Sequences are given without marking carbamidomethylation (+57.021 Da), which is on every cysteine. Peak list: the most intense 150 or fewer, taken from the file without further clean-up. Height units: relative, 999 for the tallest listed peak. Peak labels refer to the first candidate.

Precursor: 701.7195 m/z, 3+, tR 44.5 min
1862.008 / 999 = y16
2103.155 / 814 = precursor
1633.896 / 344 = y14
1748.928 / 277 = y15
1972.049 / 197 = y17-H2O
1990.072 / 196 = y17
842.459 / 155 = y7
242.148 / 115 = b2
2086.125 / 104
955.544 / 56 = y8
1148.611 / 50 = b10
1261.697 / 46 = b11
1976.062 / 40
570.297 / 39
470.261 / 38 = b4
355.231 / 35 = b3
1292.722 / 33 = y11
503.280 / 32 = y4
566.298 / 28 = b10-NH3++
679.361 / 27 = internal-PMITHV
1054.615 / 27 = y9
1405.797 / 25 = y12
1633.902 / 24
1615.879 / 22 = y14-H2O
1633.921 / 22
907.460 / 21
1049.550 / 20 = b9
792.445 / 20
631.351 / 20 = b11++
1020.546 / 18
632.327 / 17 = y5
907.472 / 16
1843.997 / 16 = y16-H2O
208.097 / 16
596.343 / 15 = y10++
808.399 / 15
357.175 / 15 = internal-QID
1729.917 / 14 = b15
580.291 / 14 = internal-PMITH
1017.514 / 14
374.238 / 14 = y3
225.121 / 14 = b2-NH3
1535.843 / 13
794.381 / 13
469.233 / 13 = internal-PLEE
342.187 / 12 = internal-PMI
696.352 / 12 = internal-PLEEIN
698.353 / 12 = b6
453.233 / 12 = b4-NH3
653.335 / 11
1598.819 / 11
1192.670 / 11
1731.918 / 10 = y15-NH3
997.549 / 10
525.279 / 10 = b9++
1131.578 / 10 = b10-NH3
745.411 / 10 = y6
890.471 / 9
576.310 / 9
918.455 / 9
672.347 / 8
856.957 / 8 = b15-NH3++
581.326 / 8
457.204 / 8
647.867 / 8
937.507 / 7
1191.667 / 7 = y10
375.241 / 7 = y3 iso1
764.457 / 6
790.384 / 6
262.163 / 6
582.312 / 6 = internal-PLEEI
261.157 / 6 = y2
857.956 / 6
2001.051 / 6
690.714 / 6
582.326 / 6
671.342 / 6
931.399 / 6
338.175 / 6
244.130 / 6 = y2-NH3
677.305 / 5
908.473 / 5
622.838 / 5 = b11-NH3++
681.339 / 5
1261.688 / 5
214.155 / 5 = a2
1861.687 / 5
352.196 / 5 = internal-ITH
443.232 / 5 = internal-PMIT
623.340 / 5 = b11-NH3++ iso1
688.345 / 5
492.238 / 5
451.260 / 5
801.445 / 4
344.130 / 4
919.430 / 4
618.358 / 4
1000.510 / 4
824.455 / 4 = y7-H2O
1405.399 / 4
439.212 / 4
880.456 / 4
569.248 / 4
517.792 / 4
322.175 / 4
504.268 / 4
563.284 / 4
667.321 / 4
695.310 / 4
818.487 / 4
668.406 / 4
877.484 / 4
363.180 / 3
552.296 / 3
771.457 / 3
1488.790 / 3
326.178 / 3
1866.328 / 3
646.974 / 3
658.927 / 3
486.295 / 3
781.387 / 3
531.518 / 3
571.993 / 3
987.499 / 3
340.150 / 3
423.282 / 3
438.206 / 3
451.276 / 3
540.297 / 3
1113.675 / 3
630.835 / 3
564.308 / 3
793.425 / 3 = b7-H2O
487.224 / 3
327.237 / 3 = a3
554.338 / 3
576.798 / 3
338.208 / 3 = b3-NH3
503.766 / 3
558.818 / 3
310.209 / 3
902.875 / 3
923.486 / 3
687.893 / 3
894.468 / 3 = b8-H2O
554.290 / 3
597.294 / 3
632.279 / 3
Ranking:
#1 IQIDPMITHVLPLEEINK (confident)
PTMs: none; Chemical formula: C95H159N23O28S; Precursor error: -3.7 ppm; Intensity explained: 84%; Backbone bonds with an ion: 15 of 17; From protein: S-(hydroxymethyl)glutathione dehydrogenase (CCNA_02601, A0A0H3CCJ0); Organism: Caulobacter vibrioides; Neutral mass: 2102.137 Da; Order taken from the database: P5-M6, N17-K18

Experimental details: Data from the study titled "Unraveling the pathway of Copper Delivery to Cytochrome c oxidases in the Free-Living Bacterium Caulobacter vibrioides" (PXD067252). Biological source: Caulobacter vibrioides NA1000. Recorded for this sample: strain: NA1000; material: whole cells. Protein cleavage by trypsin. What were the spectra measured on? timsTOF Pro.